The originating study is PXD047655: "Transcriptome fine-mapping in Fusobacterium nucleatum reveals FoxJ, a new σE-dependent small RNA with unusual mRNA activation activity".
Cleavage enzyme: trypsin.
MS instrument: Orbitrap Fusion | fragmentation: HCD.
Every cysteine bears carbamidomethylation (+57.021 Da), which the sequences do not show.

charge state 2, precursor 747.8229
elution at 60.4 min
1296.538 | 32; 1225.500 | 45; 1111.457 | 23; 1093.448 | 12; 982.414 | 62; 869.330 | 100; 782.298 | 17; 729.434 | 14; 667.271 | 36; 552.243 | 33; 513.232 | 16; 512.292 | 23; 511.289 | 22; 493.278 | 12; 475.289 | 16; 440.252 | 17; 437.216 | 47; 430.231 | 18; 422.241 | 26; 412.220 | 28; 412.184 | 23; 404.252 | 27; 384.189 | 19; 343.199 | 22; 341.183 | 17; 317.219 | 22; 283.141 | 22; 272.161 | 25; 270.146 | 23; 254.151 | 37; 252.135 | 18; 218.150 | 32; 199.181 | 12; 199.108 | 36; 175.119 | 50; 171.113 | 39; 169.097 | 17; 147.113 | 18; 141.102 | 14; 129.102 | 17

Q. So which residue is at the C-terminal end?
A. Arginine [R].

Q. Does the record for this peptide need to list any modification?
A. No, nothing to report.

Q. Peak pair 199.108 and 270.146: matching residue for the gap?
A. Gap: 71.038 | Match: alanine (A) | Residue mass: 71.037

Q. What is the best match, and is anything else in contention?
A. TPANEISDDDFDR (confident, 99%)

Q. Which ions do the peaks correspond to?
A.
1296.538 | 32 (y(11)); 1225.500 | 45 (y(10)); 1111.457 | 23 (y(9)); 1093.448 | 12 (y(9)-H2O); 982.414 | 62 (y(8)); 869.330 | 100 (y(7)); 782.298 | 17 (y(6)); 729.434 | 14 (?); 667.271 | 36 (y(5)); 552.243 | 33 (y(4)); 513.232 | 16 (b(5)); 512.292 | 23 (?); 511.289 | 22 (?); 493.278 | 12 (?); 475.289 | 16 (?); 440.252 | 17 (?); 437.216 | 47 (y(3)); 430.231 | 18 (?); 422.241 | 26 (?); 412.220 | 28 (?); 412.184 | 23 (int PANE); 404.252 | 27 (?); 384.189 | 19 (b(4)); 343.199 | 22 (?); 341.183 | 17 (?); 317.219 | 22 (?); 283.141 | 22 (int PAN); 272.161 | 25 (?); 270.146 | 23 (b(3)); 254.151 | 37 (?); 252.135 | 18 (b(3)-H2O); 218.150 | 32 (?); 199.181 | 12 (?); 199.108 | 36 (b(2)); 175.119 | 50 (y(1)); 171.113 | 39 (a(2)); 169.097 | 17 (int PA); 147.113 | 18 (?); 141.102 | 14 (int PA-CO); 129.102 | 17 (?)

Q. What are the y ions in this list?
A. y1, y3, y4, y5, y6, y7, y8, y9, y10 and y11.

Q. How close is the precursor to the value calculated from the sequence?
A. theoretical_mz=747.8208; error=+2.8 ppm.

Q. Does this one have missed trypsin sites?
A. It has none.